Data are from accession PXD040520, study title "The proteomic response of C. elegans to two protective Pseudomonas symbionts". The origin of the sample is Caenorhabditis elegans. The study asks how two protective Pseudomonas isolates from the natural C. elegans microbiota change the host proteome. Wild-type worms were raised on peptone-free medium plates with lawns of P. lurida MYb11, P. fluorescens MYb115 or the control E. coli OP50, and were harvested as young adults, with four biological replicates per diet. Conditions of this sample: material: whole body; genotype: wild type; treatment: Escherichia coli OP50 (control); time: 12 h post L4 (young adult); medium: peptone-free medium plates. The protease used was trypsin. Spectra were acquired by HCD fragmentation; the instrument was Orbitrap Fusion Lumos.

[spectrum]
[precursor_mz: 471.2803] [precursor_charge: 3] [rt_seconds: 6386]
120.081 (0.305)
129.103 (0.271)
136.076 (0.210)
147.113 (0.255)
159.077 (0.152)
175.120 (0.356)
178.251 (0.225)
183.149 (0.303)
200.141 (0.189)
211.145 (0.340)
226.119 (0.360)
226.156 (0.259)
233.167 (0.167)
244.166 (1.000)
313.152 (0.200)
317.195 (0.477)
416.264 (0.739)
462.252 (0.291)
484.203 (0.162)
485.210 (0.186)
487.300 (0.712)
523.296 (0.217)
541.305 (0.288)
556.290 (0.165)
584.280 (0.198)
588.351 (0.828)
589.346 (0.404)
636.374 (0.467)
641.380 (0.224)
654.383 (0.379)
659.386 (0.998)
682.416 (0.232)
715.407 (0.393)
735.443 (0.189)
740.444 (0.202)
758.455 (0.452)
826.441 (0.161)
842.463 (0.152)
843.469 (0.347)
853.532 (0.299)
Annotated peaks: b2 at 159.077 | y1 at 175.120 | internal PI-28 at 183.149 | internal PI at 211.145 | b4-18 at 313.152 | y3 at 317.195 | y4 at 416.264 | y5 at 487.300 | b6 at 541.305 | y6 at 588.351 | b7-18 at 636.374 | y7-18 at 641.380 | b7 at 654.383 | y7 at 659.386 | b8-18 at 735.443 | y8-18 at 740.444 | y8 at 758.455 | y9-18 at 853.532
Potential peptides:
1. TGTAPILVATAVAAR - confident
Mods: none | Chemical formula: C62H110N18O19 | Calculated mass: 1410.8195 Da | Error: -0.3 ppm | Explained intensity: 55% | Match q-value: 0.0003 | Source protein: ATP-dependent RNA helicase laf-1 (laf-1, D0PV95) | Residues: 540-554 | Protein's organism: Caenorhabditis elegans | Neutral mass: 1410.819 Da | Order taken from the database: T1-G2, T3-I6